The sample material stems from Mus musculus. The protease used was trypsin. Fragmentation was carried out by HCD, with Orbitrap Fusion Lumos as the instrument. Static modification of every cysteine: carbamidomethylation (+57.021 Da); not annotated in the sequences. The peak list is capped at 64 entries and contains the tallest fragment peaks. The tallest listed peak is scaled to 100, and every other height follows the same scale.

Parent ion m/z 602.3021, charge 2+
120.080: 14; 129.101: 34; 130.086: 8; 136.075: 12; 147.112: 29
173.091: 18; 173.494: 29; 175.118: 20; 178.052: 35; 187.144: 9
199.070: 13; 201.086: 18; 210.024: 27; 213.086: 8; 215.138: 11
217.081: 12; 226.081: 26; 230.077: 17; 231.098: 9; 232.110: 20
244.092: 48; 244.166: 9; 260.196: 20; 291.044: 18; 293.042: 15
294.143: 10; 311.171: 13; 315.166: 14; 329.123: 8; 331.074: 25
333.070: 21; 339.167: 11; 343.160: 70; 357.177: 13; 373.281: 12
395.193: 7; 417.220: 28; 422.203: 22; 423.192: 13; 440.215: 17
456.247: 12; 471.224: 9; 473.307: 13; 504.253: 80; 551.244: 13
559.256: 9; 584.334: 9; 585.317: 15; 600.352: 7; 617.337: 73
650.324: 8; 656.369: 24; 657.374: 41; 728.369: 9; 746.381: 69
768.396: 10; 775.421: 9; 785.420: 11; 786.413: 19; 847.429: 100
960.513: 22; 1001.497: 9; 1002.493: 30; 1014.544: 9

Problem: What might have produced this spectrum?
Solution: {"ENLTELSGGQR": "confident"}

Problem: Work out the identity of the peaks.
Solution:
ion	m/z
y8+	847.429
y5+	504.253
y6+	617.337
y7+	746.381
b2+	244.092
y4+	417.220
b2-H2O+	226.081
y9+	960.513
y1+	175.118
b4-H2O+	440.215
int. LSGG	315.166
b3+	357.177
b3-H2O+	339.167
y7-H2O+	728.369

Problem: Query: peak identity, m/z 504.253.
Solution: Peak m/z 504.253 -> y5+: the last 5 residues (SGGQR), charge 1+.

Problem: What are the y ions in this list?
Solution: y1, y4, y5, y6, y7, y8 and y9.